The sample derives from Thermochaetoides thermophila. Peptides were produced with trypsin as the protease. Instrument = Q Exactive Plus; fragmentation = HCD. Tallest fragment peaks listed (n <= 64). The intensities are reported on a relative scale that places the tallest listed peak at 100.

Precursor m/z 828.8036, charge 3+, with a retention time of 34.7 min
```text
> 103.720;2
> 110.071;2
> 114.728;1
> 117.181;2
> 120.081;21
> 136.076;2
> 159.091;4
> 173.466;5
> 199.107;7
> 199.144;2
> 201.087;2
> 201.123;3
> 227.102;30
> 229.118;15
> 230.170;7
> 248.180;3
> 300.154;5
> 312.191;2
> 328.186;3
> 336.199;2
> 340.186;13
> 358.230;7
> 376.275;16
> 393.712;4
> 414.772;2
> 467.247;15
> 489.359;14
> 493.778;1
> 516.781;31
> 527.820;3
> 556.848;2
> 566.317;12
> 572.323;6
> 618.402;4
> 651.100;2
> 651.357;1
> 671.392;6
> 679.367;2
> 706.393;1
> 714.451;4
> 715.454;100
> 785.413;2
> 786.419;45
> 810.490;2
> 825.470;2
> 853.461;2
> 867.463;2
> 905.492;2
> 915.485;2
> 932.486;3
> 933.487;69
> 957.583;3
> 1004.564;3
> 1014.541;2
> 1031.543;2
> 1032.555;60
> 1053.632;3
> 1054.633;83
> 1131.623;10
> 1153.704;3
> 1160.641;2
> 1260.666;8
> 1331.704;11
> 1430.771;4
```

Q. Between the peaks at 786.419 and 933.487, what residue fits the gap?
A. The match is phenylalanine (F): gap 147.068, residue mass 147.068.

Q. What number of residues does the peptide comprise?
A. It has 18 residues.

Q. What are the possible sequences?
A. [+229.1629]-LNDVDFVVEAVPEIPELK[+229.1629], very high, 99%

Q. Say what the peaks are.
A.
715.454  y4+
1054.633  y7+
933.487  b6+
1032.555  b7+
786.419  b5+
227.102  internal PE
120.081  immonium F
376.275  y1+
229.118  internal VE
489.359  y2+
340.186  internal PEI
1331.704  b10+
1131.623  b8+
1260.666  b9+
230.170  tag ion
358.230  y4++
199.107  internal PE-CO
572.323  b3+
671.392  b4+
300.154  internal VEA
618.402  y3+
1430.771  b11+
1004.564  a7+
957.583  y6+
527.820  y7++
1153.704  y8+
328.186  internal VVE
201.123  internal VE-CO
905.492  a6+
199.144  internal VV
414.772  y5++
915.485  b6-H2O+
679.367  internal PEIPEL
201.087  internal EA

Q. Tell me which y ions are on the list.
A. y1, y2, y3, y4, y5, y6, y7 and y8.

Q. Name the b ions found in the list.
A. b3, b4, b5, b6, b7, b8, b9, b10 and b11.

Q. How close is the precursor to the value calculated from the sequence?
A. Compared with the calculated m/z (828.8049), the error amounts to -1.6 ppm.

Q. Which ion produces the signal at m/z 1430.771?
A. The m/z 1430.771 peak is b11+, meaning the first 11 residues (LNDVDFVVEAV), charge 1+.